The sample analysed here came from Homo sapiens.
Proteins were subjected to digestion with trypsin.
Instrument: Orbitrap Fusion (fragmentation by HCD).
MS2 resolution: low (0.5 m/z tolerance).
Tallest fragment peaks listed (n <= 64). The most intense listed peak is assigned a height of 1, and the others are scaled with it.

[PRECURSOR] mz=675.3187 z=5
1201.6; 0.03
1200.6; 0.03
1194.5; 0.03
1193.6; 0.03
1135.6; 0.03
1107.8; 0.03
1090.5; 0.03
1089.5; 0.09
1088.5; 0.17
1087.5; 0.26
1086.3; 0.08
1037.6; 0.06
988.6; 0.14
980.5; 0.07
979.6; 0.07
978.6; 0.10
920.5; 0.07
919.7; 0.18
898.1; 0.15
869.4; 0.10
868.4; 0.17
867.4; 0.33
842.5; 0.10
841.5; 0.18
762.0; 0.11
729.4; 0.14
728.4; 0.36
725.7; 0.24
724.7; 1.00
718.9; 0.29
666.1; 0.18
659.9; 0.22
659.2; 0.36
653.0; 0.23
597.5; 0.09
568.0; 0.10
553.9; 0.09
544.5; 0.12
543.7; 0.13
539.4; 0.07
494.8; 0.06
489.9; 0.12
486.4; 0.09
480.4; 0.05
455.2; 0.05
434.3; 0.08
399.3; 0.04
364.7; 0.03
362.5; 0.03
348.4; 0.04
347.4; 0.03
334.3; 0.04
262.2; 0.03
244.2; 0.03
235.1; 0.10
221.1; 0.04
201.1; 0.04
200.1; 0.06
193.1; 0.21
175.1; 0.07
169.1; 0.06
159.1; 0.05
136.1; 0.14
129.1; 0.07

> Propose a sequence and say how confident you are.
GYPHLCSICDLPVHSNKEWSQHINGASHSR
Posterior probability: 0.99
Not ruled out: none close

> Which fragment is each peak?
175.1 → y1
262.2 → y2
399.3 → y3
200.1 → y3 2+
486.4 → y4
728.4 → y7
841.5 → y8
978.6 → y9
489.9 → y9 2+
553.9 → y10 2+
1193.6 → y11
597.5 → y11 2+
919.7 → y16 2+
659.2 → y17 3+
1037.6 → y18 2+
1086.3 → y19 2+
724.7 → y19 3+
221.1 → b2
455.2 → b4
539.4 → y5-H2O
193.1 → a2
136.1 → immonium Y
159.1 → immonium W
729.4 → y7 isotope
842.5 → y8 isotope
979.6 → y9 isotope

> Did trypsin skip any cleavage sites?
1; cleavage was missed after K17.